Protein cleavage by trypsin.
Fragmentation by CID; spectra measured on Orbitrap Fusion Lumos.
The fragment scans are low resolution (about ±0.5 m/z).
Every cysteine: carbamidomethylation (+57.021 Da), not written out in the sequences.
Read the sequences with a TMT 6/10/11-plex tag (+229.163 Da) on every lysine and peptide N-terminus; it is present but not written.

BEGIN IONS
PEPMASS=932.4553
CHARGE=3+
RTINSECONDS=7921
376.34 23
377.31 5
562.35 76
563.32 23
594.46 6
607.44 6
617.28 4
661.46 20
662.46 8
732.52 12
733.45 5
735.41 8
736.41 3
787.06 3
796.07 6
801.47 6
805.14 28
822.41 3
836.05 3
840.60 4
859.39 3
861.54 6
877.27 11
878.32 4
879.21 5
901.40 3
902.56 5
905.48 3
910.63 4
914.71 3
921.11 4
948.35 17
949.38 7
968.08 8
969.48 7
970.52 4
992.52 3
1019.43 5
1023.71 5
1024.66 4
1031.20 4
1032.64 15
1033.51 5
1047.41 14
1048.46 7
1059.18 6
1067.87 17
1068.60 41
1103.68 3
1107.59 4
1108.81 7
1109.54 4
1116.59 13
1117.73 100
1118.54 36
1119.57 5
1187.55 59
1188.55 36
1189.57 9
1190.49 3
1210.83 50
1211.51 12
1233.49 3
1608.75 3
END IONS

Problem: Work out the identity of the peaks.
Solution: y1+ +K at 376.34; y2+ +W at 562.35; y3+ +V at 661.46; y4+ +A at 732.52; y5+ +E at 861.54; y6+ +M at 992.52; y7+ +D at 1107.59; y12+ at 1608.75; y12++ at 805.14; y13++ +A at 840.60; y16++ +SM(ox)F at 1031.20; b1+ +F at 377.31; b3+ +MV at 607.44; b4+ +Q at 735.41; b5+ +S at 822.41; b6+ +M(ox) at 969.48; b7+ +F at 1116.59; b8+ +A at 1187.55; b12++ at 801.47; b14++ +SD at 902.56; b15++ +M at 968.08; b16++ +E at 1032.64; b17++ +A at 1067.87; b18++ +V at 1117.73; b19++ +W at 1210.83; b13-H2O++ at 836.05; b17-H2O++ at 1059.18; y2+ iso1 at 563.32; y3+ iso1 at 662.46; y4+ iso1 at 733.45; b4+ iso1 at 736.41; b6+ iso1 at 970.52; b8+ iso1 at 1188.55

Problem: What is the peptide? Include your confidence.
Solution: FMVQSM(ox)FAPTDTSDMEAVWK, 99%